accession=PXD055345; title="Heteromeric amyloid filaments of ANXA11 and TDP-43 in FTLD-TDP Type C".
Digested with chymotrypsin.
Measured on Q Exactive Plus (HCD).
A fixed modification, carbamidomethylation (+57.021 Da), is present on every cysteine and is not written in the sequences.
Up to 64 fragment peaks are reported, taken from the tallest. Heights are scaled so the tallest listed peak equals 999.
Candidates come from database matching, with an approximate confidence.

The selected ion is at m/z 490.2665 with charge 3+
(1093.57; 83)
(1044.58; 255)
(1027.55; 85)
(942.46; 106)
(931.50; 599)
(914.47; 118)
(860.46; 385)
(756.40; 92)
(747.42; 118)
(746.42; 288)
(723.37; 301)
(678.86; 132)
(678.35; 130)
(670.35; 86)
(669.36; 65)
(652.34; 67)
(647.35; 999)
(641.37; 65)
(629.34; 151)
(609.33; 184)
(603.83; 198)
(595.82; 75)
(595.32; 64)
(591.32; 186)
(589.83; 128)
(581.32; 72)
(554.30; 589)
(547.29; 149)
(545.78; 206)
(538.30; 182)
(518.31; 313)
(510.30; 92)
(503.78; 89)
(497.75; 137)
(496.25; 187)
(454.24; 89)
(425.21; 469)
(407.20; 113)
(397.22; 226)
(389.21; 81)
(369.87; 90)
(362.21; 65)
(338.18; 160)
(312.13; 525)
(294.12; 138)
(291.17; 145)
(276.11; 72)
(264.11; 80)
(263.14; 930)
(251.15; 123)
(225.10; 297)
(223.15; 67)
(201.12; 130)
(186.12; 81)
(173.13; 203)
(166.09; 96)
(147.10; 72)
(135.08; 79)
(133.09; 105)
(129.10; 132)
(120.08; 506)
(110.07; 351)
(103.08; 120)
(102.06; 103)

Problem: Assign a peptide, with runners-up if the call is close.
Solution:
* LSSHIANVERVPF (prob. 99%)

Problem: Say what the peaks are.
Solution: {"102.06": "E immonium", "110.07": "H immonium", "120.08": "F immonium", "166.09": "y1", "173.13": "a2", "201.12": "b2", "223.15": "HI-CO internal", "225.10": "SH internal", "251.15": "HI internal", "263.14": "y2", "294.12": "SSH-H2O internal", "312.13": "SSH internal", "338.18": "SHI internal", "362.21": "y3", "397.22": "a4", "407.20": "b4-H2O", "425.21": "b4", "510.30": "a5", "518.31": "y4", "538.30": "b5", "545.78": "b10-NH3 2+", "554.30": "b10 2+", "591.32": "y10 2+", "603.83": "b11 2+", "609.33": "b6", "629.34": "y5-H2O", "647.35": "y5", "678.35": "y12 2+", "678.86": "y12 2+ iso1", "723.37": "b7", "746.42": "y6", "860.46": "y7", "914.47": "y8-NH3", "931.50": "y8", "1027.55": "y9-NH3", "1044.58": "y9"}

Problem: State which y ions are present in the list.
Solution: y1, y2, y3, y4, y5, y6, y7, y8, y9, y10 and y12.

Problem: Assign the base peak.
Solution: The ion observed at m/z 647.35 is y5. It represents the last 5 residues (ERVPF), charge 1+.

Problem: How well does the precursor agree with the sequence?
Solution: Referenced to the computed m/z of 490.2684, the error is -3.9 ppm.

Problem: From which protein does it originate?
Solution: Gelsolin (GSN, P06396), residues 410 to 422 (other genes whose proteins hold it: 1).